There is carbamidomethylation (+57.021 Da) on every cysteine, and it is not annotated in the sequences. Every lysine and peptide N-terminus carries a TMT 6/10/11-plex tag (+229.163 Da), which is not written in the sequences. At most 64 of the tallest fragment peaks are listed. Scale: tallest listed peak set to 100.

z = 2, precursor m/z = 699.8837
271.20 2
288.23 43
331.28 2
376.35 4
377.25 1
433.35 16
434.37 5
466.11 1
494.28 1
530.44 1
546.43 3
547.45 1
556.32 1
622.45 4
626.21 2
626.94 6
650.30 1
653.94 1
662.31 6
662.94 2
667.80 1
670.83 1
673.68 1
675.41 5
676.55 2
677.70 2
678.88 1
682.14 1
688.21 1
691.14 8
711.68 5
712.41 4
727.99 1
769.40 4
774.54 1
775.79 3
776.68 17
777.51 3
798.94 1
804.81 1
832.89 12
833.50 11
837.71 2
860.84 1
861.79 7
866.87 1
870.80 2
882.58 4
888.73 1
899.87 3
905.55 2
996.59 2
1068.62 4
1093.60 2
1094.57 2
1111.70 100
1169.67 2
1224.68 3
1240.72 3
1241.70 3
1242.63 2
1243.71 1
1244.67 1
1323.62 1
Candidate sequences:
  TYQFLNDIR	high, 99%
Mods: only the fixed ones; Calculated monoisotopic mass: 1397.7506 Da; Error: +1.6 ppm; Matched intensity: 52%; Bond coverage: 7 of 8; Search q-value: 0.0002; Organism: Homo sapiens
Explained peaks: [(288.23, "y2"), (1068.62, "y8"), (331.28, "b1"), (622.45, "b3"), (769.40, "b4"), (882.58, "b5"), (996.59, "b6"), (1111.70, "b7"), (1224.68, "b8"), (1094.57, "b7-NH3"), (691.14, "parent-H2O++")]

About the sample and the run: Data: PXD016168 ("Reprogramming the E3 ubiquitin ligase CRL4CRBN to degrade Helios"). The sample under study is from Homo sapiens. Digestion was done with trypsin. Fragment spectra were generated by CID and measured on Orbitrap Fusion Lumos. MS2 resolution: low (0.5 m/z tolerance).